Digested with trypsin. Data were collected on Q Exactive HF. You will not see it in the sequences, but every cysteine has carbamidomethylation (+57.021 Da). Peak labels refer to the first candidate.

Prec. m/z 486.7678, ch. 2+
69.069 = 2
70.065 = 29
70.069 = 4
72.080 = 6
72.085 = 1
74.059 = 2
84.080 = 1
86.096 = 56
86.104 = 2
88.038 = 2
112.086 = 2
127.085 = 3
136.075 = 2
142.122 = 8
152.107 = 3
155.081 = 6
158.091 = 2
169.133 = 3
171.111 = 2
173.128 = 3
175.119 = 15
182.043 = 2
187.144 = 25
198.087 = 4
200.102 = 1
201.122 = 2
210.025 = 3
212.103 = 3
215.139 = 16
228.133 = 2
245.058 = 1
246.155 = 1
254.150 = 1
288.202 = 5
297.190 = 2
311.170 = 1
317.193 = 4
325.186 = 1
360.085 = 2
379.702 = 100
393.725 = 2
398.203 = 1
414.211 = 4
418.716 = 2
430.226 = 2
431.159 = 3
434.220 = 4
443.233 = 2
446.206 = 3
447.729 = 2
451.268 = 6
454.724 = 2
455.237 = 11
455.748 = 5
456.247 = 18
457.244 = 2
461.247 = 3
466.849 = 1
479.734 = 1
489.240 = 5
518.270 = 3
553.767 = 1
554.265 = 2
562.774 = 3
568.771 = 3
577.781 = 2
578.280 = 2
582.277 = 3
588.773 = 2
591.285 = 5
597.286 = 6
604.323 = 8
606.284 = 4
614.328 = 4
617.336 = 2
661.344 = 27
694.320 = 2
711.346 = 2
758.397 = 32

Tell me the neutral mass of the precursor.
First m/z − 1.00728, then × 2: 971.521 Da.

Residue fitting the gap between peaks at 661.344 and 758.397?
The distance between the peaks is 97.053, which fits the residue mass of proline (P), 97.053.

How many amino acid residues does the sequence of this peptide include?
Its length is 9 residues.

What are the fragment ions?
70.065 → immonium P
74.059 → immonium T
86.096 → immonium L/I
112.086 → immonium R-NH3
127.085 → internal-PG-CO
155.081 → internal-PG
158.091 → y1-NH3
171.111 → internal-GL
175.119 → y1
187.144 → a2
212.103 → internal-PGG
215.139 → b2
228.133 → internal-GGL
325.186 → internal-PGGL
379.702 → y7++
430.226 → y8++
434.220 → y3
604.323 → y5
661.344 → y6
758.397 → y7

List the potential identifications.
LTPGGLQMR (99%)